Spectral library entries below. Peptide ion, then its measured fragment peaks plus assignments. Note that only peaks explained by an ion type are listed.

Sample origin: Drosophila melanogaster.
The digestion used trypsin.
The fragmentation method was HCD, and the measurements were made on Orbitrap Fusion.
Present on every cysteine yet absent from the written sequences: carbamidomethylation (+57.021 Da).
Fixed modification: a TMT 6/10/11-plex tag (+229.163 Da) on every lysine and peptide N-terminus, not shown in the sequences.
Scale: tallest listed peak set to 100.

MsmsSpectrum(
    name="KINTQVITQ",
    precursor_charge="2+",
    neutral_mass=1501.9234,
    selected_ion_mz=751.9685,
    mass_to_charge=[147.0762, 230.1131, 230.1698, 231.0966, 248.1237, 449.2991, 458.3045, 513.3286, 513.8205, 522.3340, 563.3554, 571.8681, 587.4269, 628.4105, 669.9281, 700.5123, 814.5541, 915.6016, 1015.6680, 1043.6608, 1114.7347, 1142.7297, 1255.8112],
    abundance=[12, 3, 12, 3, 12, 4, 14, 7, 2, 100, 3, 39, 6, 6, 2, 2, 4, 5, 4, 17, 5, 10, 2],
    annotation=["y1", "y2-18", "whole tag", "y2-17", "y2", "b4-18^2", "b4^2", "b5-18^2", "b5-17^2", "b5^2", "b6-17^2", "b6^2", "b1", "b7^2", "b8-18^2", "b2", "b3", "b4", "a5", "b5", "a6", "b6", "b7"]
)
Match probability: 99%

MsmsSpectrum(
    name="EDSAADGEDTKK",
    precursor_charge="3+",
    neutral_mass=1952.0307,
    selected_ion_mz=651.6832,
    mass_to_charge=[230.1696, 331.2172, 359.2119, 376.2751, 417.7936, 474.2390, 475.3065, 533.2764, 561.2710, 568.3391, 604.3143, 625.8514, 632.3082, 645.6797, 661.3724, 696.8890, 703.3457, 740.4056, 789.3896, 797.9185, 818.3721, 834.5801, 875.3873, 949.6033, 1004.4357, 1119.4626, 1135.6707, 1250.7018],
    abundance=[100, 13, 22, 33, 63, 58, 15, 6, 19, 73, 8, 7, 20, 14, 11, 8, 15, 30, 6, 17, 68, 8, 6, 6, 10, 43, 9, 7],
    annotation=["whole tag", "a1", "b1", "y1", "y3^2", "b2", "y4^2", "a3", "b3", "y6^2", "a4", "y7^2", "b4", "precursor-18^3", "y8^2", "y9^2", "b5", "y10^2", "b11^2", "y11^2", "b6", "y3", "b7", "y4", "b8", "b9", "y6", "y7"]
)
Match probability: 99%

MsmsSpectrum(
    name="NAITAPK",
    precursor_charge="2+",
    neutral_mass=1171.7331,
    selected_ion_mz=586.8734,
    mass_to_charge=[169.0966, 230.1695, 316.2172, 344.2127, 376.2747, 387.2551, 415.2498, 473.3281, 500.3384, 528.3328, 544.3660, 578.3585, 611.3680, 629.3810, 645.4128, 682.4066, 700.4190, 758.4966, 829.5312],
    abundance=[6, 97, 13, 47, 25, 29, 47, 100, 14, 32, 22, 5, 9, 40, 35, 9, 27, 18, 13],
    annotation=["internal AP", "whole tag", "a1", "b1", "y1", "a2", "b2", "y2", "a3", "b3", "y3", "precursor-17^2", "b4-18", "b4", "y4", "b5-18", "b5", "y5", "y6"]
)
Match probability: 99%

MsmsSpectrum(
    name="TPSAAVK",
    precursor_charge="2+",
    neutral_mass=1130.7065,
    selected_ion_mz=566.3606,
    mass_to_charge=[230.1696, 303.2223, 331.2172, 376.2750, 475.3434, 515.3025, 546.3804, 617.4177, 657.3755, 704.4492, 801.5014],
    abundance=[100, 31, 38, 30, 9, 4, 7, 5, 6, 4, 11],
    annotation=["whole tag", "a1", "b1", "y1", "y2", "b3", "y3", "y4", "b5", "y5", "y6"]
)
Match probability: 99%